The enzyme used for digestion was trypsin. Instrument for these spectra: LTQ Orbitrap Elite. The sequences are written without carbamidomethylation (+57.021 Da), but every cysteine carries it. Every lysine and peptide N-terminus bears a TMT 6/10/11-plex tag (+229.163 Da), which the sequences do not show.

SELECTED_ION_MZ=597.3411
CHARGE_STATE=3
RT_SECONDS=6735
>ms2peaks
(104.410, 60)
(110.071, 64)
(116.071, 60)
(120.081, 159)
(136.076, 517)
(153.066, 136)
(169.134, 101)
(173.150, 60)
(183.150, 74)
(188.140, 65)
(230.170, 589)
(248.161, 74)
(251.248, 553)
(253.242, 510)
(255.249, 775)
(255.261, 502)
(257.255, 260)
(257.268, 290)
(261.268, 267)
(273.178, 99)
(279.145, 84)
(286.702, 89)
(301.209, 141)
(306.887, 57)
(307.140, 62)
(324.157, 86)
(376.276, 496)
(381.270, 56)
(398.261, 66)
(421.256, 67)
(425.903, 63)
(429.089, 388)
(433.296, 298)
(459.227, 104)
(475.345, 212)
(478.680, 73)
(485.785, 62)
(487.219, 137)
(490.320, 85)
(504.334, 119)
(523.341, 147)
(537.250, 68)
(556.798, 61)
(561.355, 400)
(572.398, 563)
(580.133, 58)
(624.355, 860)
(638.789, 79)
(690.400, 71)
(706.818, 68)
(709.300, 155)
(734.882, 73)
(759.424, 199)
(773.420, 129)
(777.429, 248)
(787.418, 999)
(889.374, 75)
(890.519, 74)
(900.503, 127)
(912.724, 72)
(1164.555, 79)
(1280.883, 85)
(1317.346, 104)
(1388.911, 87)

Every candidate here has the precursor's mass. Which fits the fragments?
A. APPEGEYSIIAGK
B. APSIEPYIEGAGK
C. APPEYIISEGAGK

It's C: APPEYIISEGAGK. Compare the matched b and y ions: 6 for A, 7 for B and 12 for C.

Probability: 0.99
Ions assigned:
376.276,y1
433.296,y2
504.334,y3
561.355,y4
690.400,y5
777.429,y6
890.519,y7
301.209,b1
398.261,b2
624.355,b4
787.418,b5
900.503,b6
759.424,y6-18
324.157,internal PPE
487.219,internal PPEY
136.076,imm Y
230.170,intact tag